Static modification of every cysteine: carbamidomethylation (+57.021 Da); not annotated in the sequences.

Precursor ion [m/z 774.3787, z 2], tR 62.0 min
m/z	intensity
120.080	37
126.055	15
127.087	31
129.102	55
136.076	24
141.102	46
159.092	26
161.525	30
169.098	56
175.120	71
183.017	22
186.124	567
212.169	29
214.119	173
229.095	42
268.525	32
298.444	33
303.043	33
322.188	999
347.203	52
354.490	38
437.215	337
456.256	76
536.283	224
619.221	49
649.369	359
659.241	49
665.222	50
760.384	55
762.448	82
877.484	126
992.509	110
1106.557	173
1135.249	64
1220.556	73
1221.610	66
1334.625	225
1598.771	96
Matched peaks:
ion	m/z
y(1) +R	175.120
y(2) +F	322.188
y(3) +D	437.215
y(4) +V	536.283
y(5) +L	649.369
y(6) +I	762.448
y(7) +D	877.484
y(8) +D	992.509
y(9) +N	1106.557
y(11) +NN	1334.625
b(2) +NV	214.119
a(2)	186.124
internal-NN	229.095
F immonium	120.080
Likeliest peptide: NVNNNDDILVDFR
Probability: 99%
Mods: none
Formula: C65H102N20O24
Calculated mass: 1546.7376 Da
Precursor error: +3.4 ppm
Share of listed intensity explained: 76%
Backbone bonds with an ion: 10 of 12
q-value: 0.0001
From protein: Sorting assembly machinery 50 kDa subunit, putative (PF3D7_0608310, A0A143ZW95)
Neutral mass: 1546.743 Da
Order not shown by the fragments: N1-V2

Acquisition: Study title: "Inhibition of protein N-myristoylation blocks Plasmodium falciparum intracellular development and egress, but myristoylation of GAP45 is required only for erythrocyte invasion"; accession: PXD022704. The sample material stems from Plasmodium falciparum 3D7. Conditions of this sample: strain: 3D7; material: schizont-stage parasites (saponin-lysed infected erythrocytes); treatment: vehicle (DMSO); time: 11 hours labelling, 34 to 45 hours post-invasion; medium: RPMI 1640 with Albumax II; extract: YnMyr-labelled proteins, neutravidin enriched. The peptides come from proteins digested with trypsin. The mass spectrometer used for acquisition was Q Exactive.